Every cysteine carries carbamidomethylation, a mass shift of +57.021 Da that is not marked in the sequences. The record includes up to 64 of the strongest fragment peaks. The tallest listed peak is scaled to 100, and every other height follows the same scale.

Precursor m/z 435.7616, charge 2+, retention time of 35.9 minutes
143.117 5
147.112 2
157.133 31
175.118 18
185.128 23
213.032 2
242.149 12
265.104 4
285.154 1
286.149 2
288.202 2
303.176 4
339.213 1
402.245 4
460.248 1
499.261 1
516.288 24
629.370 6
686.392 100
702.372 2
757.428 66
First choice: IAGLNVQR, very high
Mods: none; Elemental formula: C37H67N13O11; Calculated monoisotopic mass: 869.5083 Da; Explained intensity: 94%; Bond coverage: 7 of 7; Cleavage: one end was not made by the enzyme; Order not fixed by the main ion series: none
Labelled peaks: y6 686.392, y7 757.428, a2 157.133, y4 516.288, b2 185.128, y1 175.118, b3 242.149, y5 629.370, y2 303.176, y3 402.245, y2-NH3 286.149, internal GLN 285.154, y4-NH3 499.261

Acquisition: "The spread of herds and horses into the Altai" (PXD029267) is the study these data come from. Ancient human dental calculus from Bronze and Iron Age burials was analysed by shotgun proteomics to detect dietary (dairy) proteins and their animal sources over time. Samples span the Early Bronze Age to the Late Iron Age, and some individuals were extracted twice with different protocols. Peptides were produced with trypsin as the protease. Which instrument? Q Exactive HF.